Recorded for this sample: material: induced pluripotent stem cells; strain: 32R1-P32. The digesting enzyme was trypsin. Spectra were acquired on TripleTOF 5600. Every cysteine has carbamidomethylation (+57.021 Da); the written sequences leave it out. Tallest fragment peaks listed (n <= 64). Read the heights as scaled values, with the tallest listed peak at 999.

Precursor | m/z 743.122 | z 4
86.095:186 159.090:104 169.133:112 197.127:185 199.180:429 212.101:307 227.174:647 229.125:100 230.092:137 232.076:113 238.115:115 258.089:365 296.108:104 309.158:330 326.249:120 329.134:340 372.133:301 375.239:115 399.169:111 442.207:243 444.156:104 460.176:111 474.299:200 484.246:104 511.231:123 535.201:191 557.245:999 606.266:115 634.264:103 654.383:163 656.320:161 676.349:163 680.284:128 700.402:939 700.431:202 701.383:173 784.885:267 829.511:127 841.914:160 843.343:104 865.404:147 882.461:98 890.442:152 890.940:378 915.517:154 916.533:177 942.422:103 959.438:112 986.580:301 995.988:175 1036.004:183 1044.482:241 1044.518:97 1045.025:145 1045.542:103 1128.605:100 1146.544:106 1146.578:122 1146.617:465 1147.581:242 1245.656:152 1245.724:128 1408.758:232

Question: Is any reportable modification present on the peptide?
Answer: No modification to report.

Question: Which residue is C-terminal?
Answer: The residue is arginine (R).

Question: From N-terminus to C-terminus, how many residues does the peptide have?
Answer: 26 residues in total.

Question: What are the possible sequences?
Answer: LLVPCALDPPNPNCYVCASKPEVTVR - near certain

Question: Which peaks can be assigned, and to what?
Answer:
m/z 86.095: imm(L/I)
m/z 199.180: a2
m/z 227.174: b2
m/z 309.158: internal PPN
m/z 326.249: b3
m/z 372.133: internal PNC
m/z 375.239: y3
m/z 474.299: y4
m/z 535.201: internal PNCY
m/z 557.245: internal PCALD
m/z 634.264: internal PNCYV
m/z 680.284: internal PPNPNC
m/z 700.402: y6
m/z 784.885: y13(2+)
m/z 841.914: y14(2+)
m/z 882.461: b8
m/z 890.442: y15(2+)
m/z 915.517: y8
m/z 986.580: y9
m/z 995.988: y17(2+)
m/z 1036.004: y18-NH3(2+)
m/z 1044.518: y18(2+)
m/z 1045.025: y18(2+) M+1
m/z 1128.605: y10-H2O
m/z 1146.578: y10
m/z 1245.656: y11